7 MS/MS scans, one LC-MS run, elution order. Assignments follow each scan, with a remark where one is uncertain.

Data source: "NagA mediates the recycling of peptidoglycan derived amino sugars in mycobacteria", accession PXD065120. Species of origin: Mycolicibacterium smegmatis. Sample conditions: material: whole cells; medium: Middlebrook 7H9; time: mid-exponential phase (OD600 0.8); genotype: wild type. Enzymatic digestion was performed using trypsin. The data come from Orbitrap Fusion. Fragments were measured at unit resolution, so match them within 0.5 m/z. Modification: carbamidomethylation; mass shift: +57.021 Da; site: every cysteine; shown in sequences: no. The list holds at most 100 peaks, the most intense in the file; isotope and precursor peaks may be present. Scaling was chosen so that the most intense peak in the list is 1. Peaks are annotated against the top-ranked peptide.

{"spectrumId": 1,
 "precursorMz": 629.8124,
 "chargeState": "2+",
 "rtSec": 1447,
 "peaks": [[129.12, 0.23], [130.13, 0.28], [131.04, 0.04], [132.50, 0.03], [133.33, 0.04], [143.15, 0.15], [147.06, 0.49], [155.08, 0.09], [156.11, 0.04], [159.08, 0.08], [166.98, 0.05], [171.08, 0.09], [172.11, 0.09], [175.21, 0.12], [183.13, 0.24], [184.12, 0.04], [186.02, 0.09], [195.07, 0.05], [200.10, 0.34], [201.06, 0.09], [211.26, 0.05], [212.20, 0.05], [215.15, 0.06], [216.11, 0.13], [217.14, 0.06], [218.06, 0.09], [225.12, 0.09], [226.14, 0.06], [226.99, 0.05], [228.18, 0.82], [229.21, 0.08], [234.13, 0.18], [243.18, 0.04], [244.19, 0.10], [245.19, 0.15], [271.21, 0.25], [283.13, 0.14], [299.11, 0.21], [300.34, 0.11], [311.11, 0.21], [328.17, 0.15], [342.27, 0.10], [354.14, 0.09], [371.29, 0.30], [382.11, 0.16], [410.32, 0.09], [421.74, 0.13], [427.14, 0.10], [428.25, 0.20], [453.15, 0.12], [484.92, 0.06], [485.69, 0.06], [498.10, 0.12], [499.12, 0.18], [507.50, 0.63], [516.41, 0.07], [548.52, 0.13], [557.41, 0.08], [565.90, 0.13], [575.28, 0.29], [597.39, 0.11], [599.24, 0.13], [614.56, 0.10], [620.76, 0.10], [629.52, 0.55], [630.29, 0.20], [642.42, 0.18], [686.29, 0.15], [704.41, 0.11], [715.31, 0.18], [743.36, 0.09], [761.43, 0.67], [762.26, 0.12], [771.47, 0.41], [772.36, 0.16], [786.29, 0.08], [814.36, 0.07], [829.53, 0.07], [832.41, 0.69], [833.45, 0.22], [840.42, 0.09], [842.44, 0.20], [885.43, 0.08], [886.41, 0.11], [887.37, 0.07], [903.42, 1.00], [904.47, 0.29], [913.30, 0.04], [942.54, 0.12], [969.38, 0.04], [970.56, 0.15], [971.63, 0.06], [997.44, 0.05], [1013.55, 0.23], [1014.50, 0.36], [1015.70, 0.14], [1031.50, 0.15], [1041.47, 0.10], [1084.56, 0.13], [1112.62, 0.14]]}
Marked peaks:
mz,ion
147.06,y1
234.13,y2
371.29,y3
428.25,y4
575.28,y5
704.41,y6
761.43,y7
832.41,y8
903.42,y9
1031.50,y10
516.41,y10^2
565.90,y11^2
129.12,b2
228.18,b3
427.14,b5
1112.62,b12
130.13,y1-NH3
216.11,y2-H2O
743.36,y7-H2O
885.43,y9-H2O
886.41,y9-NH3
1014.50,y10-NH3
200.10,a3
328.17,a4
997.44,a11
1084.56,a12
410.32,b5-NH3 or y4-H2O
620.76,precursor-H2O^2
762.26,y7 iso1
833.45,y8 iso1
887.37,y9-NH3 iso1
904.47,y9 iso1
Best match: GAVQAAGEFGHSK, firm, 99%
Intensity explained: 49%
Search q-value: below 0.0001
Observed mass: 1257.610 Da

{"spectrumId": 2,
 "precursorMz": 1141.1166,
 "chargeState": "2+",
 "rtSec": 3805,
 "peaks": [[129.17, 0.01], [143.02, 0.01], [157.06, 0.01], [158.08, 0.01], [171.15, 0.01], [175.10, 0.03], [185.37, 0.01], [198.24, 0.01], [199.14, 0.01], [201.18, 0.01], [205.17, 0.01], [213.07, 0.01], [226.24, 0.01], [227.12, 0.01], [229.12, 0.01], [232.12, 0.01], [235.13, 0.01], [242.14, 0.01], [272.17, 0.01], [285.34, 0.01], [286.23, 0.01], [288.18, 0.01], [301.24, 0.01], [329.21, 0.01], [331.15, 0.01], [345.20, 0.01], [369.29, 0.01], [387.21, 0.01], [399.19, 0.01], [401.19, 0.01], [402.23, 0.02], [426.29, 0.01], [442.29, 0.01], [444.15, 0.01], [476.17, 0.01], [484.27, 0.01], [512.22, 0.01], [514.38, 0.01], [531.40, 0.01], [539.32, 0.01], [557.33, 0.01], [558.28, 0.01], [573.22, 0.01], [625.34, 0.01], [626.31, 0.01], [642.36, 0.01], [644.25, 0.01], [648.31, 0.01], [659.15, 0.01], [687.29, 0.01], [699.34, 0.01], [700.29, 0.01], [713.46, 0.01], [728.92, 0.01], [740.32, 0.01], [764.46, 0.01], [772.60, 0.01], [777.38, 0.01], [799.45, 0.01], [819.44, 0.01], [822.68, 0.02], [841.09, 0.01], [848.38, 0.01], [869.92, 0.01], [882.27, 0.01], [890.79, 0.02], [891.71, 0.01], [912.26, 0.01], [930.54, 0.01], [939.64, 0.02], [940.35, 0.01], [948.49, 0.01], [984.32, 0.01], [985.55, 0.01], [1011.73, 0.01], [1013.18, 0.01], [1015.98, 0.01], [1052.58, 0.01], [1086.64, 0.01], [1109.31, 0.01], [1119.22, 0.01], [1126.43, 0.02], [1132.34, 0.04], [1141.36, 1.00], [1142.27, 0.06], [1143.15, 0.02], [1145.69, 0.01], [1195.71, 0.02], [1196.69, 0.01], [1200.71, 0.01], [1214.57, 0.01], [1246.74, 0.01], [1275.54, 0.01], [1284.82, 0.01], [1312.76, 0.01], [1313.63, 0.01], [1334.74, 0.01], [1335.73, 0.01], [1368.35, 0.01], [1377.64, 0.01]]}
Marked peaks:
mz,ion
175.10,y1
331.15,y3
531.40,y5
1011.73,y11
1195.71,y13
819.44,y17^2
890.79,y19^2
272.17,b3
573.22,b6
644.25,b7
930.54,b10
1086.64,b11
157.06,y1-H2O
401.19,y4-NH3
1334.74,y14-NH3
484.27,b5-H2O
626.31,b7-H2O
713.46,b8-H2O
345.20,a4
1132.34,precursor-H2O^2
1196.69,y13 iso1
Best match: SALTEAASAQRPSPAVAAALSGVR, good, 90%
Intensity explained: 12%
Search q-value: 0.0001
Species: Mycolicibacterium smegmatis
Observed mass: 2280.219 Da

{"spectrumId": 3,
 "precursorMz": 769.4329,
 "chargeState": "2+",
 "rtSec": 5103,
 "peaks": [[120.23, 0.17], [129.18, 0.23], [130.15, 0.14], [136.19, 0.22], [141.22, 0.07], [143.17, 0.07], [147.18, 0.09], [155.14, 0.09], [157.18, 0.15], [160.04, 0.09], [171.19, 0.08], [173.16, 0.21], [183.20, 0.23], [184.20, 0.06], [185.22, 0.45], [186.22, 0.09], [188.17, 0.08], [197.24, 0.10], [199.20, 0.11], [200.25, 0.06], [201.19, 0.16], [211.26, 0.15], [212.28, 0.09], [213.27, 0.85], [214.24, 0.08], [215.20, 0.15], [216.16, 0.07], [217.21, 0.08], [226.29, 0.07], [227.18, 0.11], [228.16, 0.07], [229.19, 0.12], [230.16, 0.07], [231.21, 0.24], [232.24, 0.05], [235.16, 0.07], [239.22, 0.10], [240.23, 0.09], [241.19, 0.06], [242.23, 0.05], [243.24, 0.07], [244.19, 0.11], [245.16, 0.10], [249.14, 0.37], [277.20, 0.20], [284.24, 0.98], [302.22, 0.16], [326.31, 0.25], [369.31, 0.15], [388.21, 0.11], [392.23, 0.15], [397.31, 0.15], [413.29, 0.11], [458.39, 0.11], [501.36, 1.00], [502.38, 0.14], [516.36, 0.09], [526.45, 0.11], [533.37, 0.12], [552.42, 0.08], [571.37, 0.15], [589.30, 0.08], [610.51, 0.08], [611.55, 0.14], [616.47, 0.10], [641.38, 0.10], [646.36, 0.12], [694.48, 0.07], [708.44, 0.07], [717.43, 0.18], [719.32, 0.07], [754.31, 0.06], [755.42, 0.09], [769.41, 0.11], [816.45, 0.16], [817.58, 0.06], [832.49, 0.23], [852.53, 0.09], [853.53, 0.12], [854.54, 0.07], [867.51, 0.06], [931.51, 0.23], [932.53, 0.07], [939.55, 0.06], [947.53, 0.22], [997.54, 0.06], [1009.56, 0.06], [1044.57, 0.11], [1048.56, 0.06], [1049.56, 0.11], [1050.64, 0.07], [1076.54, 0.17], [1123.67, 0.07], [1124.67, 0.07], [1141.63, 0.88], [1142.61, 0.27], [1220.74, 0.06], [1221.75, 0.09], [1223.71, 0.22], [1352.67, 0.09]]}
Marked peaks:
mz,ion
501.36,y5
616.47,y6
717.43,y7
816.45,y8
931.51,y9
1044.57,y10
1141.63,y11
571.37,y11^2
213.27,b2
284.24,b3
397.31,b4
1221.75,b12
157.18,y1-H2O
229.19,y2-NH3
1123.67,y11-H2O
185.22,a2
369.31,a4
694.48,a7
1009.56,a10
502.38,y5 iso1
817.58,y8 iso1
932.53,y9 iso1
1142.61,y11 iso1
Best match: VLALPLDVTDPSAAR, firm, 99%
Intensity explained: 43%
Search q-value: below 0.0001
Species: Mycolicibacterium smegmatis
Observed mass: 1536.851 Da

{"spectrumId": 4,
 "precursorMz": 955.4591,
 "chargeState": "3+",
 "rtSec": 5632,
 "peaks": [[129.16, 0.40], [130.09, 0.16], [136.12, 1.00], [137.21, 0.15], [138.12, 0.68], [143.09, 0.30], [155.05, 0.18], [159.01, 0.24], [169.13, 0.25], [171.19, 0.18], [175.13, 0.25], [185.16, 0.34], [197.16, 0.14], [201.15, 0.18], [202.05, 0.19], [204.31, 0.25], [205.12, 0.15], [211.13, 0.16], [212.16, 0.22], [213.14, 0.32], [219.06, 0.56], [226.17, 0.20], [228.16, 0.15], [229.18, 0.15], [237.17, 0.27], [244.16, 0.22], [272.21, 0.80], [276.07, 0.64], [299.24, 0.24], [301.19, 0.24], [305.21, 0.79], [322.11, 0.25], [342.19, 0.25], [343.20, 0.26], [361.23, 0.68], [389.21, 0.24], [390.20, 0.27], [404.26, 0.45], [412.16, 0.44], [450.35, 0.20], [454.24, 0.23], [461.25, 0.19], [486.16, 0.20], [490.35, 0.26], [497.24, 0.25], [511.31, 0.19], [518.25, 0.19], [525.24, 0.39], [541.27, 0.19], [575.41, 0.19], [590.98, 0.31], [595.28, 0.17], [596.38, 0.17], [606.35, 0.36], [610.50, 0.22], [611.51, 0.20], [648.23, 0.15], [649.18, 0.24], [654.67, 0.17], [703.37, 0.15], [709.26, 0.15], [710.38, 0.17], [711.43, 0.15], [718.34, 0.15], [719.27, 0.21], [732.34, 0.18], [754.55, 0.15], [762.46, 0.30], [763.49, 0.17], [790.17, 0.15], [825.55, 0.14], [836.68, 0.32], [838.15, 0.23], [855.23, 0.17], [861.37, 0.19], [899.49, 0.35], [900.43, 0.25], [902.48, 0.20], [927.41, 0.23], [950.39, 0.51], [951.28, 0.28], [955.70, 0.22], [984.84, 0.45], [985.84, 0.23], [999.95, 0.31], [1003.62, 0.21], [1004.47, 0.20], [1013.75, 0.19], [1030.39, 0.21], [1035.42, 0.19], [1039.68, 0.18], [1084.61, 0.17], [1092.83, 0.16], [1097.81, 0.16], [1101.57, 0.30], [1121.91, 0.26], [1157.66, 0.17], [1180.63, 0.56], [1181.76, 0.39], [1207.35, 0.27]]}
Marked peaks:
mz,ion
305.21,y3
404.26,y4
606.35,y6
762.46,y8
899.49,y9
1180.63,y12
590.98,y12^2
836.68,y17^2
950.39,y20^2
999.95,y21^2
1092.83,y23^2
219.06,b2
276.07,b3
389.21,b4
518.25,b5
129.16,y1-H2O
136.12,Imm-Y
763.49,y8 iso1
900.43,y9 iso1
1181.76,y12 iso1
Best match: AM[Oxidation]GIEYDAVGGLTM[Oxidation]GADPLAHGVAMVTGK, firm, 99%
Intensity explained: 31%
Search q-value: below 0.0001
Species: Mycolicibacterium smegmatis
Observed mass: 2863.355 Da

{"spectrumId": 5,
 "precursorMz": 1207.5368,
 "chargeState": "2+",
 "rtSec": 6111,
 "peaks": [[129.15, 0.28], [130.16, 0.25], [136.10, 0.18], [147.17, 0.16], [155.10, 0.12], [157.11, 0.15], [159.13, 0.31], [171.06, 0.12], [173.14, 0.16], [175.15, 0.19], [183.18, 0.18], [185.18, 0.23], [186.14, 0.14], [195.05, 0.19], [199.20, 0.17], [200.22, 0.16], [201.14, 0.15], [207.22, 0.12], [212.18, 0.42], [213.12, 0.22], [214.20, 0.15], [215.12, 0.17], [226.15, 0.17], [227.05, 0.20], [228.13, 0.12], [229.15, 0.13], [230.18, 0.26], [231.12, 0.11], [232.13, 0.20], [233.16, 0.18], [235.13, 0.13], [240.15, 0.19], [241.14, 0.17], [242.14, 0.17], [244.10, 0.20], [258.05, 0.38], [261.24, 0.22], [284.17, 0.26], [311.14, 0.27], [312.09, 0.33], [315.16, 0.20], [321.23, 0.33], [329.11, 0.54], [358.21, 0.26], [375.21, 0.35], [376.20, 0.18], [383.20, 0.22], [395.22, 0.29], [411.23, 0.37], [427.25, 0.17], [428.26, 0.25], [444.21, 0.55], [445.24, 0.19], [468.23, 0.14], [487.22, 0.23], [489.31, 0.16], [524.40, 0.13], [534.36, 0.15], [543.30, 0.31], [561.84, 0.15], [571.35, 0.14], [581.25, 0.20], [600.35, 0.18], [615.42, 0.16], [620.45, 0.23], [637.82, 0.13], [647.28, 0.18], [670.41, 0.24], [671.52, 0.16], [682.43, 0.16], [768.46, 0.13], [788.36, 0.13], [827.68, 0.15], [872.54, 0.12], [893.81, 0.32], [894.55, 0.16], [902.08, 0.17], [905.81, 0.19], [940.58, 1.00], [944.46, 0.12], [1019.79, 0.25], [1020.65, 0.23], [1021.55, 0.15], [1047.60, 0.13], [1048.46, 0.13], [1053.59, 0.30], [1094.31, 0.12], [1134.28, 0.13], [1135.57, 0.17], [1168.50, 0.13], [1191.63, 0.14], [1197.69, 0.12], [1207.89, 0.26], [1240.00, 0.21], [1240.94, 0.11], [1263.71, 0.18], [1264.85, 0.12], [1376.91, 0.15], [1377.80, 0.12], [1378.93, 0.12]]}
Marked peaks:
mz,ion
375.21,y3
1053.59,b9
1168.50,b10
157.11,y1-H2O
244.10,y2-H2O
358.21,y3-NH3
428.26,y4-H2O
543.30,y5-H2O
185.18,b2-H2O
175.15,y1 or a2
Best match: DSETCAELFDESDAAVLDAISR, tentative, 45%; GANSFGPPSISTEDWNATWYGR as its M+1 isotope, speculative, 15%
Observed mass: 2413.059 Da

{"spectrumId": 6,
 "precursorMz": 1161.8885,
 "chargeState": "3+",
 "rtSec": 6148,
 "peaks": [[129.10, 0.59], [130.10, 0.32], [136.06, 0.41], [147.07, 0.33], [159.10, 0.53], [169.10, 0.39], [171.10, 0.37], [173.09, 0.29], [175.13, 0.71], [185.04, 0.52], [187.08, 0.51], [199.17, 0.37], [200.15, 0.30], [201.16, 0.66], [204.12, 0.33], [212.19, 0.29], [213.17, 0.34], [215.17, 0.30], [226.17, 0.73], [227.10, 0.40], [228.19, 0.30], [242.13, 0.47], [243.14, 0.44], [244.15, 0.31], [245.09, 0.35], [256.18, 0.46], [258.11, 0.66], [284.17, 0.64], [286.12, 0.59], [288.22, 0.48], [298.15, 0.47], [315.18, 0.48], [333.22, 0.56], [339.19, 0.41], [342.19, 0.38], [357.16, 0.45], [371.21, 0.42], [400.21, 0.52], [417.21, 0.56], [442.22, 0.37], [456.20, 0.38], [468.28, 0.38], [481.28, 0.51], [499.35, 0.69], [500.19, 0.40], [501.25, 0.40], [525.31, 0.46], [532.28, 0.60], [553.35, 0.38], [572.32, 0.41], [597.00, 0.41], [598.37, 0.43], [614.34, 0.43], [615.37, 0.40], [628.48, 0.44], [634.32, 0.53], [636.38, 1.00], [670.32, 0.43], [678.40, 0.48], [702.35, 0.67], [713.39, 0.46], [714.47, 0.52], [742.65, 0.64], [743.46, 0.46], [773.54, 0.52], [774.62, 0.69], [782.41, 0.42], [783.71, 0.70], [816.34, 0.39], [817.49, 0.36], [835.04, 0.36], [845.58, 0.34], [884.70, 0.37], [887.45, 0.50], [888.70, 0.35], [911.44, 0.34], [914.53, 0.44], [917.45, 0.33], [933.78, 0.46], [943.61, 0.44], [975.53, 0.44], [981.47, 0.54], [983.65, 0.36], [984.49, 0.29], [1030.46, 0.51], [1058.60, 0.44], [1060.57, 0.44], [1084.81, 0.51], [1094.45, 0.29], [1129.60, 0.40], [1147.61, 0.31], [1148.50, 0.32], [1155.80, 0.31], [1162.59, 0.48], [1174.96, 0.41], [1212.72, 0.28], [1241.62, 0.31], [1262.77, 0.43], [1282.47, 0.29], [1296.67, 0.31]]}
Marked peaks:
mz,ion
147.07,y1
417.21,y4
532.28,y5
702.35,y7
773.54,y8
943.61,y10
1058.60,y11
1129.60,y12
129.10,b2
315.18,b4
884.70,b18^2
678.40,b14^2 or b7
Best match: GADATFDVHDPATGEVIAAVSDGSAADAVAAVDAAQK, good, 90%
Intensity explained: 13%
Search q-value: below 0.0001
Species: Mycolicibacterium smegmatis
Observed mass: 3482.644 Da

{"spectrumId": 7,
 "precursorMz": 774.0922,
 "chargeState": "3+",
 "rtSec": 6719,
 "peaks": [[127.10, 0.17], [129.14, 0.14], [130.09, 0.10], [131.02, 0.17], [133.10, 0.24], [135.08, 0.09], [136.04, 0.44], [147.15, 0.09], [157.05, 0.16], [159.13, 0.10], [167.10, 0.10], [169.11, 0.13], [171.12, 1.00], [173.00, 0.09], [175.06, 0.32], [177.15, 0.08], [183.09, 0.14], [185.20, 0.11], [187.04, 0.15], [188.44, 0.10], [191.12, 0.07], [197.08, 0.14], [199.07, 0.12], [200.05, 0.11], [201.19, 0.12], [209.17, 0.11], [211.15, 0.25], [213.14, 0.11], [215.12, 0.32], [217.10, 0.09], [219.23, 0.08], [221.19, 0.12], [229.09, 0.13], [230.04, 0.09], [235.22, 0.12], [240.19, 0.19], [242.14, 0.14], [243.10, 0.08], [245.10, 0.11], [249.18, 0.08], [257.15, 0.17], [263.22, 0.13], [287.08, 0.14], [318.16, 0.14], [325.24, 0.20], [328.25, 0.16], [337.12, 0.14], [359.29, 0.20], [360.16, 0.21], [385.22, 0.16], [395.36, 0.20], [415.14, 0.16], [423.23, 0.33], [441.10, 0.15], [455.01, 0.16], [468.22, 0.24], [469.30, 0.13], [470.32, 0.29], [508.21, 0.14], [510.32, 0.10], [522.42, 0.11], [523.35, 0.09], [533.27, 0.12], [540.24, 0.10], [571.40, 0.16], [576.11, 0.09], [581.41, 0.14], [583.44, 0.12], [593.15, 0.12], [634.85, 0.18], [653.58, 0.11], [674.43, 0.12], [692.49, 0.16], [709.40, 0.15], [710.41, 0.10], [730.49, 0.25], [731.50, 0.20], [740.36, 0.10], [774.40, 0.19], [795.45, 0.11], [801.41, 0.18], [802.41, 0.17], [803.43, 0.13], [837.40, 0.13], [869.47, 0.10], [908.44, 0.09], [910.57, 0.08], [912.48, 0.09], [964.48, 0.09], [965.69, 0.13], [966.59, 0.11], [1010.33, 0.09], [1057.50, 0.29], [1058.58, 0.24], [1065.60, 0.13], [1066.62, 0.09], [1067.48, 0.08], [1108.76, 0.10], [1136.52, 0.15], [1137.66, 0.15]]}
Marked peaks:
mz,ion
147.15,y1
359.29,y3
522.42,y4
740.36,y6
869.47,y7
1057.50,y9
576.11,b13^2
129.14,y1-H2O
215.12,a2
136.04,Imm-Y
1058.58,y9 iso1
Best match: ELPGSIIIAGAGAIGMEFAYVLK, good, 90%
Intensity explained: 14%
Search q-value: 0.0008
Species: Mycolicibacterium smegmatis
Observed mass: 2319.255 Da